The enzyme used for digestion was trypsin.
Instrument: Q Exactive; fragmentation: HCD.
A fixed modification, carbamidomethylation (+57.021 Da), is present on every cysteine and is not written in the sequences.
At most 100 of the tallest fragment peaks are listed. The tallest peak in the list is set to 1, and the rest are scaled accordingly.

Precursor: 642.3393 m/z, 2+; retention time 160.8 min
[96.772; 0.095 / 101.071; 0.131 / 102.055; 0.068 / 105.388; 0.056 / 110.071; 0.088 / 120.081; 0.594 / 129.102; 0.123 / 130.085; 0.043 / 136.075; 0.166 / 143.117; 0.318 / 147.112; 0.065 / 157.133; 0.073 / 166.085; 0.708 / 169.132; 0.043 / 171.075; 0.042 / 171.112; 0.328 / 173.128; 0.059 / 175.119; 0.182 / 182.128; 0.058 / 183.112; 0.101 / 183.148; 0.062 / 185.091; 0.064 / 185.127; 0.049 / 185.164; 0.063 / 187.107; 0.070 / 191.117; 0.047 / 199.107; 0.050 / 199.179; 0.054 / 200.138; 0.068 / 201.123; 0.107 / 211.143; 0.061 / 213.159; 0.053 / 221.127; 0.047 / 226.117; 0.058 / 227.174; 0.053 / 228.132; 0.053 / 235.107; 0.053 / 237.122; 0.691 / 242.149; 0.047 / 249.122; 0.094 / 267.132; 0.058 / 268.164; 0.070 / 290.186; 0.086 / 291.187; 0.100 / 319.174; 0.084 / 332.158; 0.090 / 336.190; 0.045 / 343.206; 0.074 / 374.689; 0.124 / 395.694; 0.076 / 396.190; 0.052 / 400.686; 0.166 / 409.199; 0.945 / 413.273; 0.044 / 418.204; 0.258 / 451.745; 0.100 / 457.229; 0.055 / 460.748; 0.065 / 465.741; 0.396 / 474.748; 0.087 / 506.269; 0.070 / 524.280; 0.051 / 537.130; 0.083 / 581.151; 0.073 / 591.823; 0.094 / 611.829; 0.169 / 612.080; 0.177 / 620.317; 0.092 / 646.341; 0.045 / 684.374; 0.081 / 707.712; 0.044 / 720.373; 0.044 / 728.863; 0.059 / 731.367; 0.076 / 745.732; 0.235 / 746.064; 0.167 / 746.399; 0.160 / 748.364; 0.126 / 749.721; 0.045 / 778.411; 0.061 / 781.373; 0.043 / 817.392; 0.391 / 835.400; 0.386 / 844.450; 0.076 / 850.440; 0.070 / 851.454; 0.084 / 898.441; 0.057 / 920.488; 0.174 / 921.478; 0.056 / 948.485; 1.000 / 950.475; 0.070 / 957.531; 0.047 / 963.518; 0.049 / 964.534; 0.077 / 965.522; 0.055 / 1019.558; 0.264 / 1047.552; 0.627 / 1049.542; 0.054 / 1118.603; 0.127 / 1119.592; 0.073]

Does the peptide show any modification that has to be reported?
No.

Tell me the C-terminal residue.
Phenylalanine, F.

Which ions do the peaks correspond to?
101.07 imm(Q); 120.08 imm(F); 136.08 imm(Y); 143.12 int VA-CO; 166.09 y1; 171.11 int VA; 173.13 int SL-CO; 183.11 int SL-H2O; 185.16 int LV-CO; 187.11 int SV; 201.12 int SL; 213.16 int LV; 237.12 y2; 336.19 y3; 343.21 b3; 374.69 b6++; 409.20 b7-H2O++; 418.20 b7++; 465.74 b8-H2O++; 474.75 b8++; 506.27 b4; 524.28 b9++; 620.32 b5; 720.37 a6; 748.36 b6; 778.41 y7; 817.39 b7-H2O; 835.40 b7; 920.49 a8; 948.49 b8; 1019.56 a9; 1047.55 b9

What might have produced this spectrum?
RSVYNQSLVAF
Confidence: 0.99
Next best: -